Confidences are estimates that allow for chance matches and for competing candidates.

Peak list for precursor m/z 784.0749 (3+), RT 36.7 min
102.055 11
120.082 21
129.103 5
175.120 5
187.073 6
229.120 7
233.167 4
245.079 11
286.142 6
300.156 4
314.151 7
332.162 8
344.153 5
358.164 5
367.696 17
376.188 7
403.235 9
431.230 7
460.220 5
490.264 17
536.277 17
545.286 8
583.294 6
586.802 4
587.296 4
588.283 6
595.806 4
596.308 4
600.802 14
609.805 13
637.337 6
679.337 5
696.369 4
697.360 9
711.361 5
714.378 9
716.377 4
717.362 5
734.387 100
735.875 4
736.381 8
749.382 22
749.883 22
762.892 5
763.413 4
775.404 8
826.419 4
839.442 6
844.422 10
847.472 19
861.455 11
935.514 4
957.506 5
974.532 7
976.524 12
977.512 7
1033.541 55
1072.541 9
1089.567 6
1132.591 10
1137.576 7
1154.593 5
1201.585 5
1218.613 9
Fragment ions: y3 = 403.24 | y4 = 490.26 | y5 = 637.34 | y6 = 734.39 | y6++ = 367.70 | y7 = 847.47 | y8 = 976.52 | y9 = 1033.54 | y10 = 1132.59 | b7 = 714.38 | b8 = 861.46 | b8++ = 431.23 | b9 = 974.53 | b10 = 1089.57 | b10++ = 545.29 | b11 = 1218.61 | b11++ = 609.81 | y1-H2O = 129.10 | y6-H2O = 716.38 | y6-NH3 = 717.36 | y13-H2O++ = 736.38 | b6-H2O = 583.29 | b7-H2O = 696.37 | b7-NH3 = 697.36 | b8-NH3 = 844.42 | b9-NH3 = 957.51 | b10-NH3 = 1072.54 | b10-H2O++ = 536.28 | b11-NH3 = 1201.59 | b11-H2O++ = 600.80 | b13-NH3++ = 679.34 | int. AD = 187.07 | int. LD = 229.12 | int. DE = 245.08 | int. EVG = 286.14 | int. GEL = 300.16 | int. PFS-H2O = 314.15 | int. PFS = 332.16 | int. LDE = 358.16 | int. FLD = 376.19 | int. PFSQ = 460.22 | int. PFSQQ = 588.28 | immonium E = 102.06 | immonium F = 120.08
Peptide call: QADKGTLFLDEVGELPFSQQK
Probability: 0.99
Chemical formula: C105H164N26O35
Monoisotopic mass: 2349.1852 Da
Intensity explained: 80%
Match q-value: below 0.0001
Precursor neutral mass: 2349.203 Da
Residues whose order the peaks leave open: Q1-L7, Q19-K21

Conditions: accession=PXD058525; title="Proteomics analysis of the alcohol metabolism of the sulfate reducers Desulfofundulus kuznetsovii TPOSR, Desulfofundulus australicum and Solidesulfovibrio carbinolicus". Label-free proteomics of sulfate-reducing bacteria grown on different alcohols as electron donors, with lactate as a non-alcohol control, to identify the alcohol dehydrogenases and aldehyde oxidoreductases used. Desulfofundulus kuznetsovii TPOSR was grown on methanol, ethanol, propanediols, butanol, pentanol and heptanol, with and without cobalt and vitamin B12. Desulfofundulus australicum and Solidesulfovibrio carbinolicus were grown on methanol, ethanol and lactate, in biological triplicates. Experimental condition: material: cells; genotype: wild type; treatment: electron donor: ethanol; dose: 20 mM; medium: sulfate basal medium with cobalt and vitamin B12; time: mid-exponential phase. The protease used was trypsin. Acquisition details: instrument Orbitrap Exploris 480, fragmentation HCD.